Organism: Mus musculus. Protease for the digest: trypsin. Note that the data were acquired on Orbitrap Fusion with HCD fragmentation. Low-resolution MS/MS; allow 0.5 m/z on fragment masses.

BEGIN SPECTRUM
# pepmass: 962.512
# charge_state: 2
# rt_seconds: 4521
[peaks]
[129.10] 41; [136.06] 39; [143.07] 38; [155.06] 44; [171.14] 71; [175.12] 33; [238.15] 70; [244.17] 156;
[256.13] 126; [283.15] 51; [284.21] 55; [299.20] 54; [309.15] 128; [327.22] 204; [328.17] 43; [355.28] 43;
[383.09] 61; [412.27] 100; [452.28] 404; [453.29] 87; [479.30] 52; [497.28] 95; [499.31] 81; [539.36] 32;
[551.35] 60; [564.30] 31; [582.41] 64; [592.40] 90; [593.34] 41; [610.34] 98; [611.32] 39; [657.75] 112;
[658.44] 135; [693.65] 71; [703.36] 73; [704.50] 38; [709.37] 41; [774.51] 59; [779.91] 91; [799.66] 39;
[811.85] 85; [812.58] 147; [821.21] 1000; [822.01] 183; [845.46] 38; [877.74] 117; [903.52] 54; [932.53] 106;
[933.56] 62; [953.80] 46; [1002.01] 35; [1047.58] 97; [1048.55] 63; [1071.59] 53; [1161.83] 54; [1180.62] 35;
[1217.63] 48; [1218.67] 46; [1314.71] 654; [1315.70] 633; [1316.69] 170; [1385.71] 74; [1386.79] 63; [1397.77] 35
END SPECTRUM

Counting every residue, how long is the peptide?
Number of residues: 21.

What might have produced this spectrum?
GLLPGTAPGLDSAAGFSPAPK
P(correct): 0.99

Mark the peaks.
129.10 y1-H2O, 143.07 a2, 171.14 b2, 244.17 y2, 256.13 a3, 284.21 b3, 412.27 y4, 499.31 y5, 539.36 b6, 582.41 a7, 592.40 b7-H2O, 610.34 b7, 611.32 b7+i, 657.75 y14(2+), 703.36 y7, 704.50 y7+i, 774.51 y8, 811.85 y18-H2O(2+), 821.21 y18(2+), 845.46 y9, 877.74 y19(2+), 932.53 y10, 933.56 y10+i, 1047.58 y11, 1048.55 y11+i, 1217.63 y13, 1218.67 y13+i, 1314.71 y14, 1315.70 y14+i, 1385.71 y15, 1386.79 y15+i, 1397.77 a16

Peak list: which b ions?
b2, b3, b6 and b7.

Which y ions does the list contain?
y2, y4, y5, y7, y8, y9, y10, y11, y13, y14, y15, y18 and y19.